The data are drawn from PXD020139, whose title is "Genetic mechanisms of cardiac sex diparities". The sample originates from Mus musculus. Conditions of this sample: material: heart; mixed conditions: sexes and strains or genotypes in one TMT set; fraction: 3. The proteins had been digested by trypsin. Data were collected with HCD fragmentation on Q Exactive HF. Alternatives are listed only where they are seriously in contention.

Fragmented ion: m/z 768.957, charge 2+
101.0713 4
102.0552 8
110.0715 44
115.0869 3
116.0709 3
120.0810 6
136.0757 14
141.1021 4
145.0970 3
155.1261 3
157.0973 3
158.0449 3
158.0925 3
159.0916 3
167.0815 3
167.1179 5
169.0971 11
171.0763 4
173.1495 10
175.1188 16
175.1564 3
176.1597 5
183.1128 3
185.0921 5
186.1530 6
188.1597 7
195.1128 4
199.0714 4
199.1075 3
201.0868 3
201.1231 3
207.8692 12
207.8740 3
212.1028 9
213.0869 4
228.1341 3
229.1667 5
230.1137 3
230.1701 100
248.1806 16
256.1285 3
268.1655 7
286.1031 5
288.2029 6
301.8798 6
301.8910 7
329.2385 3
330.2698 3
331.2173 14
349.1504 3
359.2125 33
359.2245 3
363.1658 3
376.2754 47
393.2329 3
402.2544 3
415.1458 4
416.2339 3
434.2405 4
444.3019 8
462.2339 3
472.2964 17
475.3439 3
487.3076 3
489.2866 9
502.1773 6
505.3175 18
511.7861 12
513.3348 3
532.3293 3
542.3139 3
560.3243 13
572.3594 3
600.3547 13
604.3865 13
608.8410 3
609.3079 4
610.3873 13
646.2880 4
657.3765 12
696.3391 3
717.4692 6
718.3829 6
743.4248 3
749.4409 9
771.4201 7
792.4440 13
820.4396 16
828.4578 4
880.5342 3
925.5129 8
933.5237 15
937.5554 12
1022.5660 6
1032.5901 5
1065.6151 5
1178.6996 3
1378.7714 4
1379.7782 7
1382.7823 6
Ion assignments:
y1 +K[+229.1629] 376.2754
y2 +E 505.3175
y3 +V 604.3865
y4 +I 717.4692
y5 +Y 880.5342
y6 +G 937.5554
y7 +Q 1065.6151
y8 +I 1178.6996
b1 +[+229.1629]-E 359.2125
b2 +I 472.2964
b3 +Q 600.3547
b4 +G 657.3765
b5 +Y 820.4396
b6 +I 933.5237
b7 +V 1032.5901
y2-H2O 487.3076
a1 331.2173
a2 444.3019
a3 572.3594
a5 792.4440
internal QGY 349.1504
internal IQGY 462.2339
Q immonium 101.0713
E immonium 102.0552
Y immonium 136.0757
tag ion 230.1701
Candidate: [+229.1629]-EIQGYIVEK[+229.1629] - very high
Modifications: a TMT 6/10/11-plex tag on the N-terminus and a TMT 6/10/11-plex tag on K9
Elemental formula: C65[13C]8H119N13[15N]2O20
Explained intensity: 48%
Bonds covered: 8 of 8
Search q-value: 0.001
Precursor neutral mass: 1535.899 Da